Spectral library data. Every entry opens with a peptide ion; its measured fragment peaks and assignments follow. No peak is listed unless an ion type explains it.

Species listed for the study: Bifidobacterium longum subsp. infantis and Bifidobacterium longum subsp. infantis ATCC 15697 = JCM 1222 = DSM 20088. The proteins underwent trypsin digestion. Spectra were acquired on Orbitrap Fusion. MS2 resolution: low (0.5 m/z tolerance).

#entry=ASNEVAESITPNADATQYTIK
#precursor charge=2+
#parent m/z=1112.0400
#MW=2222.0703
"m/z","intensidade [%]","atribuição"
"524.35","3","y4"
"683.38","8","b7-H2O"
"701.34","6","b7"
"753.44","5","y6"
"770.39","4","b8-H2O"
"788.42","3","b8"
"824.53","3","y7"
"883.49","23","b9-H2O"
"901.48","9","b9"
"902.49","4","b9 isotope"
"939.52","6","y8"
"984.53","20","b10-H2O"
"1002.59","26","b10"
"1003.57","10","b10 isotope"
"1221.72","100","y11"
"1222.68","55","y11 isotope"
"1322.78","92","y12"
"1323.74","55","y12 isotope"
"1435.81","11","y13"
"1436.81","7","y13 isotope"
"1522.79","18","y14"
"1523.84","13","y14 isotope"
"1651.88","5","y15"
"1652.89","4","y15 isotope"
"1699.81","3","b17"
"1722.96","7","y16"
"1723.92","6","y16 isotope"
"1862.86","4","b18"
Probability correct: 99%